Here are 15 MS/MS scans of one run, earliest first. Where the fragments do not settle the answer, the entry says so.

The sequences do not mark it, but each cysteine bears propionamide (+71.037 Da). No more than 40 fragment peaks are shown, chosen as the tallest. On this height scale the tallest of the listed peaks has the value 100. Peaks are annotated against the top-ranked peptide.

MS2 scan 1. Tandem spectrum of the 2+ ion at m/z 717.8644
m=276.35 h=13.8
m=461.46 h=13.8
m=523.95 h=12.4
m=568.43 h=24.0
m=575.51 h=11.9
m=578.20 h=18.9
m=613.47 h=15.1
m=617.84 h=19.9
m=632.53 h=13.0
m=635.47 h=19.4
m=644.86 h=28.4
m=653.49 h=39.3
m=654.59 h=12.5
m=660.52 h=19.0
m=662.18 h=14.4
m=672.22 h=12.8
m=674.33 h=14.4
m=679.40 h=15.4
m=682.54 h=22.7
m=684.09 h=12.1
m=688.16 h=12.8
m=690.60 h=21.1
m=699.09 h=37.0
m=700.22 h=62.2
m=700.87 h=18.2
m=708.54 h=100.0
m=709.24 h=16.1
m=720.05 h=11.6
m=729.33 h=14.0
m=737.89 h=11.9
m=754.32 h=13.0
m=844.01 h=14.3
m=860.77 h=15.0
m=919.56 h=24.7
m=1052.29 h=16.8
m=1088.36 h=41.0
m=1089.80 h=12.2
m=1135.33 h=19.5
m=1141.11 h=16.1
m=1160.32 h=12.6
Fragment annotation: nothing assigned
Peptide call: not identified

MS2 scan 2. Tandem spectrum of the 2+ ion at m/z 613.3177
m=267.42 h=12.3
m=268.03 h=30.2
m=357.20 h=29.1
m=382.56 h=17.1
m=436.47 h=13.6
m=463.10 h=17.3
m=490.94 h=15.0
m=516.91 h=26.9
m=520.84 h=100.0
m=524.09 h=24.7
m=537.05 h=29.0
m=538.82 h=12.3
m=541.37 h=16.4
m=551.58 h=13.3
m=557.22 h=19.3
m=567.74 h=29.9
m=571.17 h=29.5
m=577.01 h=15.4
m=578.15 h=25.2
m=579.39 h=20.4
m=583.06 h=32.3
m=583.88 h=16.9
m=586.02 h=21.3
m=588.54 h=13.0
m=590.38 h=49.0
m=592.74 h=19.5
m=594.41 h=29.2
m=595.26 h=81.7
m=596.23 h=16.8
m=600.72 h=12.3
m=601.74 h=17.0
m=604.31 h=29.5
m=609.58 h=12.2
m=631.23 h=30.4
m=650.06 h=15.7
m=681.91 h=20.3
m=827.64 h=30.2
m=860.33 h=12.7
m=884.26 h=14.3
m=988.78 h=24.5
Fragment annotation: 520.84 y11^2 | 604.31 p-H2O^2
Peptide call: GQPAAGEAVQAAR [0.25] or another sequence or form [0.75]

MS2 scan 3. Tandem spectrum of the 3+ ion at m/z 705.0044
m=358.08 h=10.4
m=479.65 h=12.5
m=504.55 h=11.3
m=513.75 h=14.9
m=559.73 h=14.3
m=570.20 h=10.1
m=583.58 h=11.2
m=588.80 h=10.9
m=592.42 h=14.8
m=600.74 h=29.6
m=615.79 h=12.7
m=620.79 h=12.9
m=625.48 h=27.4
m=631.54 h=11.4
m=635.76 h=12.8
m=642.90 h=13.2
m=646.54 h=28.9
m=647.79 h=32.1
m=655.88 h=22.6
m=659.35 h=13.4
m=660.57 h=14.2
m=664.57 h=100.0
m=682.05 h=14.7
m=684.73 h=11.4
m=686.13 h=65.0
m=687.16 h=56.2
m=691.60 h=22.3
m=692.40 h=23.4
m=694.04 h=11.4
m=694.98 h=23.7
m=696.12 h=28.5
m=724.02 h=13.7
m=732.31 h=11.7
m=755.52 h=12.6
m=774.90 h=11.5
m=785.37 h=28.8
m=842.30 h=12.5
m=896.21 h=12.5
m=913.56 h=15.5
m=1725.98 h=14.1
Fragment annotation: 664.57 b13^2 | 600.74 b11^2 | 785.37 y7 | 655.88 b13-H2O^2 | 913.56 y9 | 659.35 a6 | 620.79 b12-NH3^2 or b12-H2O^2
Peptide call: SNDQNKLTNNAGAPVADNNR [0.60] or another sequence or form [0.40]

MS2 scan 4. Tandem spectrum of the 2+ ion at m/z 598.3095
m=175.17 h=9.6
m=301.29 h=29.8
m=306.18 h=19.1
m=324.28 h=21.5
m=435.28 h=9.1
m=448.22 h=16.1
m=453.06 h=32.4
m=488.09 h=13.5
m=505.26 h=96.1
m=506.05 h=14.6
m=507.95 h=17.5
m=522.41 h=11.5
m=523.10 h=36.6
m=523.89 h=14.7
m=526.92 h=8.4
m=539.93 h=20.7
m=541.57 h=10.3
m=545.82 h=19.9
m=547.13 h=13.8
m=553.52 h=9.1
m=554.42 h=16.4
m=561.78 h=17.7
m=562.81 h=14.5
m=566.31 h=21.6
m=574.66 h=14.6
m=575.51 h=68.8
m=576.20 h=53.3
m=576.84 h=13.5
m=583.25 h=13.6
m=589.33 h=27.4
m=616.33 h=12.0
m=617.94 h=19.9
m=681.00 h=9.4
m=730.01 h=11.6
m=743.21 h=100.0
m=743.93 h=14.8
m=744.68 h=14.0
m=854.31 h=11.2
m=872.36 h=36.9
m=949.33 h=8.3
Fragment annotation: 743.21 y7 | 505.26 y9^2 | 872.36 y8 | 453.06 b4 | 589.33 p-H2O^2 | 306.18 b3-H2O | 854.31 y8-H2O | 435.28 b4-H2O
Peptide call: SVHEPMPTGLK [0.99]

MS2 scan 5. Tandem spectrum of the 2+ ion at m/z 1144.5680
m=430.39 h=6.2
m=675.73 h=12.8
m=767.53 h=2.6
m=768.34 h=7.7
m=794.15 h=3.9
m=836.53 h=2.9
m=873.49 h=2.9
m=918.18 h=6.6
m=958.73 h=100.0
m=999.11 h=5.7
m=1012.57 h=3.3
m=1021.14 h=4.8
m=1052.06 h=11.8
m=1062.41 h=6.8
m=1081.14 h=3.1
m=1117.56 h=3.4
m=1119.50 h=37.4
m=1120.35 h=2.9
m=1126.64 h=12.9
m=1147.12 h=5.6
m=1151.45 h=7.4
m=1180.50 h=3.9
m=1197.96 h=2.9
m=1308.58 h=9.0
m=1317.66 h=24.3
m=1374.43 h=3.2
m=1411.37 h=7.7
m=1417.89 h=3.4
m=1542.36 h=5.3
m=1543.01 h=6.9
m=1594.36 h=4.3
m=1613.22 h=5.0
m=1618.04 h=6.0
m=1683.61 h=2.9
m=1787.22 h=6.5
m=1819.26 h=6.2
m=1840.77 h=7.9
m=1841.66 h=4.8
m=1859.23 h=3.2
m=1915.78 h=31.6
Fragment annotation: 958.73 y19^2 | 1119.50 y11 | 1915.78 y19 | 1317.66 y13 | 675.73 y6 | 1840.77 b19-H2O | 1543.01 b16 | 1062.41 y10 | 430.39 y4 | 1618.04 y16 | 999.11 y20-H2O^2 | 1841.66 b19-H2O M+1 | 1120.35 y11 M+1
Peptide call: VSSVPSNSNVVVGTTNACAPSAR [0.90]

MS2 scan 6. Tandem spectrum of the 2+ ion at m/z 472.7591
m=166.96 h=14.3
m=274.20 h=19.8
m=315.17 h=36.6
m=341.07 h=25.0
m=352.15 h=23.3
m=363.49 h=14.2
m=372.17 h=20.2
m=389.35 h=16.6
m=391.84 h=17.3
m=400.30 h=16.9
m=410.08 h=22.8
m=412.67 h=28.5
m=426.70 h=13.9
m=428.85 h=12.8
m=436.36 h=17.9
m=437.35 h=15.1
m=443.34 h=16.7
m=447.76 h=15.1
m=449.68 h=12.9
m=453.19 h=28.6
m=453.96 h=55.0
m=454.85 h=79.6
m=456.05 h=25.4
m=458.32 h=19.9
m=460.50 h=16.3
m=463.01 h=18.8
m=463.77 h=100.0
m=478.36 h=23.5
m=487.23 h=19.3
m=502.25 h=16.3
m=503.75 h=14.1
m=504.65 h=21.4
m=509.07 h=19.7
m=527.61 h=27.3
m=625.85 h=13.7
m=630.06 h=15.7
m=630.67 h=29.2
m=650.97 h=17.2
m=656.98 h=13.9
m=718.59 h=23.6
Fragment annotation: 463.77 p-H2O^2 | 315.17 b4 | 372.17 y3-NH3 or y6^2 | 274.20 y2 | 443.34 b5 | 389.35 y3 | 502.25 y4
Peptide call: GSGLQLDVR [0.80] or another sequence or form [0.20]

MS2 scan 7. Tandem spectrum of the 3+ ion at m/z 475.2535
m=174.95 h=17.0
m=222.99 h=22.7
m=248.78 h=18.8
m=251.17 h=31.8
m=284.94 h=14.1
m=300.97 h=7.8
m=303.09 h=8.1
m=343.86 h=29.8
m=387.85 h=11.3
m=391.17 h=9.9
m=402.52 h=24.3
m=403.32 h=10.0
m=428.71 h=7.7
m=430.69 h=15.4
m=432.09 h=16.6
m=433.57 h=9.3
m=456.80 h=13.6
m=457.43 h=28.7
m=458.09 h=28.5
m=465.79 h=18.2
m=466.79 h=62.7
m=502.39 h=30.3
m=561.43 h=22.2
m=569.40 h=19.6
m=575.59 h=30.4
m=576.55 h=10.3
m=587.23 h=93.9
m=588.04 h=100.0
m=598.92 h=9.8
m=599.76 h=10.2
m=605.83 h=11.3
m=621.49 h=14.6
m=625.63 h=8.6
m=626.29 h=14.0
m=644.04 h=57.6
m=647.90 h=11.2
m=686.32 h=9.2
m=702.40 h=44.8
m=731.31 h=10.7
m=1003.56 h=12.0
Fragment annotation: 587.23 y10^2 | 466.79 y7^2 | 644.04 y11^2 | 251.17 b2 | 502.39 y8^2 | 402.52 y6^2 | 561.43 b10^2 | 569.40 y4 | 174.95 y1 | 432.09 y3 | 621.49 b6 | 1003.56 y8 | 625.63 b11^2 | 303.09 y2 | 428.71 b8^2
Peptide call: HIAVAEAYHEKR [0.99]

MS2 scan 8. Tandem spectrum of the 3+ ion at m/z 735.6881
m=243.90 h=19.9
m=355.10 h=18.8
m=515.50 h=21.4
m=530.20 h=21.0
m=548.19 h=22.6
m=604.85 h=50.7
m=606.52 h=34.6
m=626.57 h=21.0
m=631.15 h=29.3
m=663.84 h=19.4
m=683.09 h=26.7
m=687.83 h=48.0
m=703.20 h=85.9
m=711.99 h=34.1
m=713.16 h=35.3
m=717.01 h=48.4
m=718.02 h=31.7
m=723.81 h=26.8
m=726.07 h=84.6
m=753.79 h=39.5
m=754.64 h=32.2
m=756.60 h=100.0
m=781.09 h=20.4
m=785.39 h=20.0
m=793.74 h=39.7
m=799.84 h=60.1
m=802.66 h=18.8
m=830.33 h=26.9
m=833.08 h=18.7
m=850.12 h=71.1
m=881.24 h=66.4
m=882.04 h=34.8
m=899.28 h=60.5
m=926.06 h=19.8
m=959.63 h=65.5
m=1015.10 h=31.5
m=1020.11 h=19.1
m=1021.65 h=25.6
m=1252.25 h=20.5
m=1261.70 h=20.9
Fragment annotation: 756.60 y13^2 | 881.24 y15^2 | 959.63 y17^2 | 899.28 b17^2 | 799.84 y14^2 | 793.74 b15^2 | 713.16 y12^2 | 711.99 y19^3 | 631.15 y11^2 | 683.09 y18^3 | 1261.70 y11 | 781.09 b8
Peptide call: ASEGVYSSYPKDTSNLPAYR [0.90]

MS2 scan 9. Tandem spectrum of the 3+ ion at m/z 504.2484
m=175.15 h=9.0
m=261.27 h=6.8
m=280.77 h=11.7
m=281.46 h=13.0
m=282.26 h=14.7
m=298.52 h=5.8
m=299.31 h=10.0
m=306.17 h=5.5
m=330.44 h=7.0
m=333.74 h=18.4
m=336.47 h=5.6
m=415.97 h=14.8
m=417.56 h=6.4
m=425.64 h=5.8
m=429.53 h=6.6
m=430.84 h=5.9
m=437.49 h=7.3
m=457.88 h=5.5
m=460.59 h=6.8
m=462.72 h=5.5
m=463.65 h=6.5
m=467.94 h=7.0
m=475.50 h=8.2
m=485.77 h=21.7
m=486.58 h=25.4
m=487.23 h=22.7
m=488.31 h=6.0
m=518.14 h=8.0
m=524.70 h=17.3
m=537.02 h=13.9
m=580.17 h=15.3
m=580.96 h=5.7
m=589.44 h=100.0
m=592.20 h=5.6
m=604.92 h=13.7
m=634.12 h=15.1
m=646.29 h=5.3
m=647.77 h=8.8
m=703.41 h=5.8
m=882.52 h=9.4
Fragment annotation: 589.44 y11^2 | 524.70 y10^2 | 604.92 b10^2 | 475.50 y9^2 | 261.27 y7^3 | 306.17 a2
Peptide call: FWEVAPEDHPGVK [0.90]

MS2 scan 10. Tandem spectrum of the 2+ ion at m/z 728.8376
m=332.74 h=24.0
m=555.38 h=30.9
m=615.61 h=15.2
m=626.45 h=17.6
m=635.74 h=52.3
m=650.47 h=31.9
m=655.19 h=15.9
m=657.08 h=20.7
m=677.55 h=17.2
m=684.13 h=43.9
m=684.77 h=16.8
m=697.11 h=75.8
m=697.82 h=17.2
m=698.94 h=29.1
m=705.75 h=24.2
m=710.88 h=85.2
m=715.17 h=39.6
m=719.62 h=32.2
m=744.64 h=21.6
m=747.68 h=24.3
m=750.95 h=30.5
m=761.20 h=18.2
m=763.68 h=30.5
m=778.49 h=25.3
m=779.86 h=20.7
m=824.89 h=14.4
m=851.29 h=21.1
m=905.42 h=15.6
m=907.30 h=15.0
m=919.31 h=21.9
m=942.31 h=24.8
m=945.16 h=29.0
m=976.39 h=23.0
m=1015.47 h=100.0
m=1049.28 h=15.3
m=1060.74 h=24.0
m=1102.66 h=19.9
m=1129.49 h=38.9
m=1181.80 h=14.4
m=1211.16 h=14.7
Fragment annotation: 635.74 y10^2 | 719.62 p-H2O^2 | 332.74 y2 | 976.39 y8 | 779.86 b7
Peptide call: ADFM(ox)ALDDTKWK [0.90]

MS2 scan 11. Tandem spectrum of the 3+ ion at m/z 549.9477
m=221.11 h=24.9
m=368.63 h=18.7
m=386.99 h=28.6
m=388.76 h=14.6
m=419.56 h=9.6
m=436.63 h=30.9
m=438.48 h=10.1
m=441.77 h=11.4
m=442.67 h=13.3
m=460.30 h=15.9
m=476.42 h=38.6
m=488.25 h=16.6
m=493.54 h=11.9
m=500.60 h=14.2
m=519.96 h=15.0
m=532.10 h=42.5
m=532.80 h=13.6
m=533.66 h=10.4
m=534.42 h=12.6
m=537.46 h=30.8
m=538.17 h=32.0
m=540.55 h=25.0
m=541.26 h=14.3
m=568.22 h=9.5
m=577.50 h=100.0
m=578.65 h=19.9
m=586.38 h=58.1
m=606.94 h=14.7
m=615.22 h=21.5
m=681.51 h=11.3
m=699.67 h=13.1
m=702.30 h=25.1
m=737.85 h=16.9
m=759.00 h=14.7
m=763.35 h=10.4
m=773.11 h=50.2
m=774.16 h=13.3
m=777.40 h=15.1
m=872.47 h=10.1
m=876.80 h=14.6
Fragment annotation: 773.11 b7 | 476.42 y4 | 436.63 b8^2 | 537.46 b10^2 | 702.30 b6 | 615.22 b12^2 | 737.85 b14^2 | 388.76 y7^2 | 774.16 b7 M+1 | 699.67 y13^2 | 872.47 b8 | 438.48 y8^2
Peptide call: HLSYSNAVNSVGMLR [0.99]

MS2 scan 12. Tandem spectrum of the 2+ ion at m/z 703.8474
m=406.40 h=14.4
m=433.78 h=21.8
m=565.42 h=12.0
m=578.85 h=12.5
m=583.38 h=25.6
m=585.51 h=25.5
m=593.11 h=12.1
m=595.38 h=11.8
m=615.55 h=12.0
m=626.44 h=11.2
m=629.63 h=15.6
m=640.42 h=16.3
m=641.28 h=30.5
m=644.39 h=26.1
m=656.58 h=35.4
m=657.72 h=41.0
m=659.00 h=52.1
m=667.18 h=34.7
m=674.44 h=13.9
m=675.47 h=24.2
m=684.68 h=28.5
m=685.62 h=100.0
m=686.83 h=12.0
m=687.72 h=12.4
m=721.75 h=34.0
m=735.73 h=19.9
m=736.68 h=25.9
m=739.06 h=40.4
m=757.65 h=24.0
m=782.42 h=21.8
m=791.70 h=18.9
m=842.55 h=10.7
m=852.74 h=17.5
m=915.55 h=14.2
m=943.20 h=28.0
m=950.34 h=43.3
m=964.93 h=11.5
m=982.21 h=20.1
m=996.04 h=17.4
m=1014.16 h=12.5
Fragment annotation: nothing assigned
Peptide call: no peptide assigned

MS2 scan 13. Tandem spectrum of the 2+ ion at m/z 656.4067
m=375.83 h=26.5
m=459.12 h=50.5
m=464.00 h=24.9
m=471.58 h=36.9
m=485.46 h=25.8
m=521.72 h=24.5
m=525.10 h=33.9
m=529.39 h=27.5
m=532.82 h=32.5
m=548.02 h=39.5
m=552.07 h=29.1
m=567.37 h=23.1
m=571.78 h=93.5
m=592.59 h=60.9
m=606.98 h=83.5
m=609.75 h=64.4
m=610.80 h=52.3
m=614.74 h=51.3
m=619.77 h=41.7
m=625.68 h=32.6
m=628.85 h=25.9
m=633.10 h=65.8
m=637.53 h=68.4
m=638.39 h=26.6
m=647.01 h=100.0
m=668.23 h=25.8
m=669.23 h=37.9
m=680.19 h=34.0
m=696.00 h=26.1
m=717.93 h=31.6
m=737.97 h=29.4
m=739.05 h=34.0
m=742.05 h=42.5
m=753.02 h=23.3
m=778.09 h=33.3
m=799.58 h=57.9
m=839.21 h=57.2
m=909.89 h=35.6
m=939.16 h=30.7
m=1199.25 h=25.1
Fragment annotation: nothing assigned
Peptide call: unknown

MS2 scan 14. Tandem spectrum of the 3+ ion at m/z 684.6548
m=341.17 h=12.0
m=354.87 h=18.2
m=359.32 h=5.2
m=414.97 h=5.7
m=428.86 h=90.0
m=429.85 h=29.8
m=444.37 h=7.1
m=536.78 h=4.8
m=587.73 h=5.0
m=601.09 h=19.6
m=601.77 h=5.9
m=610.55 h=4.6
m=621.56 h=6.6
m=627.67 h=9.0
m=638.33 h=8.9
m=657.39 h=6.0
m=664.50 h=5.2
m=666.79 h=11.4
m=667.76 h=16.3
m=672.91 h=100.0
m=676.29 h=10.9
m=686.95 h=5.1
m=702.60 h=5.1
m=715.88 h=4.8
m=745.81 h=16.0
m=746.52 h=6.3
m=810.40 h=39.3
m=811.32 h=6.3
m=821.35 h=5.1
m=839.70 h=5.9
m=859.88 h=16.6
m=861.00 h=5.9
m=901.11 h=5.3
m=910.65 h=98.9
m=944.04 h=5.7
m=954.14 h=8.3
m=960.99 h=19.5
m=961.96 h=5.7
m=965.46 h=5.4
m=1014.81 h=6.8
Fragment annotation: 910.65 y18^2 | 810.40 y16^2 | 960.99 y19^2 | 859.88 y17^2 | 745.81 y15^2 | 341.17 y3 | 638.33 y7-NH3 | 536.78 y11^2
Peptide call: MTTVEGLFTCADGVGASGHK [0.90]

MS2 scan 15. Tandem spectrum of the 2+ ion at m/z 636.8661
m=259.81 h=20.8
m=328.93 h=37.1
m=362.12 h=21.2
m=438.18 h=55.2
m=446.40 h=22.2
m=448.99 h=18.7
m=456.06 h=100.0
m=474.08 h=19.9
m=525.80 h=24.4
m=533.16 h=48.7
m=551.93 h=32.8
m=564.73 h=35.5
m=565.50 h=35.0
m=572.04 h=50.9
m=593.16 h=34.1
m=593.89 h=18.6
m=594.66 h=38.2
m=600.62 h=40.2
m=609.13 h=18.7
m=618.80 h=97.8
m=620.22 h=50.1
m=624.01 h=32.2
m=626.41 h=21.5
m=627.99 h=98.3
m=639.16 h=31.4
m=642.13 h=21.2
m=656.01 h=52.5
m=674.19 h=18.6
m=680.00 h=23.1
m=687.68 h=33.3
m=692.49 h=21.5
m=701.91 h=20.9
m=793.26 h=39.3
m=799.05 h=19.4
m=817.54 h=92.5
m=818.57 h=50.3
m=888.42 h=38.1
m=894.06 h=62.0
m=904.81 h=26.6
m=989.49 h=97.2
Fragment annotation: 456.06 b5 | 627.99 p-H2O^2 | 989.49 y9 | 817.54 y7 | 438.18 b5-H2O | 818.57 y7 M+1 | 888.42 y8 | 551.93 y10^2
Peptide call: GLLTAPLLFDGR [0.40] or another sequence or form [0.60]

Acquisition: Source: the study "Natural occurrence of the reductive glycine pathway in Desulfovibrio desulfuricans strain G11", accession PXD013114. Derived from Desulfovibrio falkowii. Tests whether Desulfovibrio desulfuricans strain G11 fixes CO2 through the reductive glycine pathway. Label-free proteomes of cells grown autotrophically (H2/CO2/sulphate) were compared with cells grown heterotrophically with added acetate (acetate/H2/CO2/sulphate), in biological replicates; only two heterotrophic runs are in this set. Sample details: strain: G11 (DSM 7057); material: cells; medium: heterotrophic (acetate/H2/CO2/sulphate); time: late exponential phase. The protein sample was treated with trypsin for digestion. Measured on LTQ Orbitrap (CID). The fragment scans are low resolution (about ±0.5 m/z).